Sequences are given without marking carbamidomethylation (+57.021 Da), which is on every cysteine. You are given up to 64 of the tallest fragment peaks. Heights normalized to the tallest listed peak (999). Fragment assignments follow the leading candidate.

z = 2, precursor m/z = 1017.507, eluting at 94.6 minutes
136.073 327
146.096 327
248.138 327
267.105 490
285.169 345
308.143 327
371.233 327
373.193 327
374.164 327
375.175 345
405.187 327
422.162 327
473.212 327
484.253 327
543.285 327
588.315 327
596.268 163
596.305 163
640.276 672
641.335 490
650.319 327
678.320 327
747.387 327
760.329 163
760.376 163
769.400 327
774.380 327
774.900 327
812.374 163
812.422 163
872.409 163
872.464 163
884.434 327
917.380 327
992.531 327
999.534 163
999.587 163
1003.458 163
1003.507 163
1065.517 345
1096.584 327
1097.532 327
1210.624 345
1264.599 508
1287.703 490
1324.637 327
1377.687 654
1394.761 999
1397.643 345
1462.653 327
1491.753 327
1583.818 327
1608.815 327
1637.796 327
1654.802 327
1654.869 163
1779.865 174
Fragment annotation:
ion	m/z
y2 +TM[Oxidation]	267.105
y5 +MEL	640.276
b7	769.400
b8 +D	884.434
b10 +IV	1096.584
b11 +N	1210.624
b12^2 +A	641.335
b13 +I	1394.761
b15 +ME	1654.802
b15-NH3	1637.796
Best candidate: ALKNNNNDIVNAIMELTM[Oxidation] (0.85); ALKNNNNDIVNAIM[Oxidation]ELTM (0.05)
The fragments leave the site open.
Intensity explained: 25% | Backbone bonds with an ion: 8 of 17 | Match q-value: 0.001 | Measured neutral mass: 2032.999 Da | Stretches of unproven order: A1-N7, I9-V10, M14-E15, T17-M18

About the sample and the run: The sample was prepared from Cyprinus carpio. The sample: material: skin mucus; treatment: Ichthyophthirius multifiliis exposure by cohabitation; time: 9 days post-exposure; group: exposed 9 days. Cleaved with trypsin. Instrument for these spectra: TripleTOF 5600.